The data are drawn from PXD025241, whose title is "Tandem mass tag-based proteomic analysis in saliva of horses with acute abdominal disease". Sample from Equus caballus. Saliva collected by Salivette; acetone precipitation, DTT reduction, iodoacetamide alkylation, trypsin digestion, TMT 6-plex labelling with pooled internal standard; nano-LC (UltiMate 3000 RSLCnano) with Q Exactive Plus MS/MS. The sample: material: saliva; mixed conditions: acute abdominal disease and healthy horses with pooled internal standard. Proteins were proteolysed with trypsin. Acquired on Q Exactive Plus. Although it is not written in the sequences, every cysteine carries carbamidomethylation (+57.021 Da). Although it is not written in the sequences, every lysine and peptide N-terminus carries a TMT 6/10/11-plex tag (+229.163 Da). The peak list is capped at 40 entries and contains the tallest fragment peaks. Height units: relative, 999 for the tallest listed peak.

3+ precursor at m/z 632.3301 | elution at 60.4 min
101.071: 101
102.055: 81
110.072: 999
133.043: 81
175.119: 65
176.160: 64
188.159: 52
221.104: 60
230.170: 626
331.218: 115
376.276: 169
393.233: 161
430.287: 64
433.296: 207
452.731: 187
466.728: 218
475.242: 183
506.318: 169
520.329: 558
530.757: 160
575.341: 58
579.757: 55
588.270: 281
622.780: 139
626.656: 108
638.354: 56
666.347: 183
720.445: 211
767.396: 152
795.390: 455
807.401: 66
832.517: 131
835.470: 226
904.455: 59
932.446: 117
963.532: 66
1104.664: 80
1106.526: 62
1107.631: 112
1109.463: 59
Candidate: YICEHQDSISGK - near certain, 99%
Theoretical neutral mass: 1893.9660 Da | Mass error: +1.3 ppm | Explained intensity: 81% | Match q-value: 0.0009 | Protein match: Albumin (ALB, P35747) | Location: 286-297
Fragment matches: imm Q at 101.071, imm E at 102.055, imm H at 110.072, imm C(cam) at 133.043, intact tag at 230.170, y1 at 376.276, b1 at 393.233, y2 at 433.296, b5++ at 466.728, b2 at 506.318, y3 at 520.329, b6++ at 530.757, b7-NH3++ at 579.757, b7++ at 588.270, b8-H2O++ at 622.780, prec-NH3+++ at 626.656, a3 at 638.354, b3 at 666.347, y5 at 720.445, a4 at 767.396, b4 at 795.390, y6 at 835.470, a5 at 904.455, b5 at 932.446, y7 at 963.532